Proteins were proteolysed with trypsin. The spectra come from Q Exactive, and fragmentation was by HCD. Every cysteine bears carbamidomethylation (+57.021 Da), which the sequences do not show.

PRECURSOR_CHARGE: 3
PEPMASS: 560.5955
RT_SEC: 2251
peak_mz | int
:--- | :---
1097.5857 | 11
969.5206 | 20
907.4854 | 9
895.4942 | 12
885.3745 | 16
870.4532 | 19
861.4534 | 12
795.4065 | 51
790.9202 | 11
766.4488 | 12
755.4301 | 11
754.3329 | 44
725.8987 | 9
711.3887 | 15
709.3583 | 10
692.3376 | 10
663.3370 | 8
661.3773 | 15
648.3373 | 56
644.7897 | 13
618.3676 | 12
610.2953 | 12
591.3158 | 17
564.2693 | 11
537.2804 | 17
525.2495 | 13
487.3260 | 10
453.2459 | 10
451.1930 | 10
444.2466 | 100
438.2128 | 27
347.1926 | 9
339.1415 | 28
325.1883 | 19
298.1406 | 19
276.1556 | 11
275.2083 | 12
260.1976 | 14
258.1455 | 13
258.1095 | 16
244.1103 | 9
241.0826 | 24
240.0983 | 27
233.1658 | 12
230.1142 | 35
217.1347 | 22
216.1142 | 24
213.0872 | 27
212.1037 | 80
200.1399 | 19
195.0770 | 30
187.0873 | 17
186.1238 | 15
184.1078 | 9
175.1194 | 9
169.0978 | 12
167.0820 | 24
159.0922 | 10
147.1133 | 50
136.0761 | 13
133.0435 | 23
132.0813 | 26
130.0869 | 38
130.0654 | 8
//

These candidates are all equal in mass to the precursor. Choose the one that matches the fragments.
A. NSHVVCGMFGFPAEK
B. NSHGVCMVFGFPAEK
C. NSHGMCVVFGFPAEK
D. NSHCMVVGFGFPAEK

A
Counting the matched b and y ions gives 12 for A, 9 for B, 9 for C and 9 for D.

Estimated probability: 99%
Marked peaks:
130.0869 → y1-NH3
133.0435 → immonium C(cam)
147.1133 → y1
258.1455 → y2-H2O
276.1556 → y2
298.1406 → internal-PAE
339.1415 → b3
347.1926 → y3
438.2128 → b4
444.2466 → y4
537.2804 → b5
591.3158 → y5
648.3373 → y6
754.3329 → b7
795.4065 → y7
885.3745 → b8
Further peaks fit a co-eluting peptide: QEPNLQVDHMNLLK, charge 3, m/z 560.29; its peaks: b2 258.1095, y2 260.1976, y4 487.3260, y5 618.3676, y6 755.4301, y7 870.4532, y8 969.5206, y9 1097.5857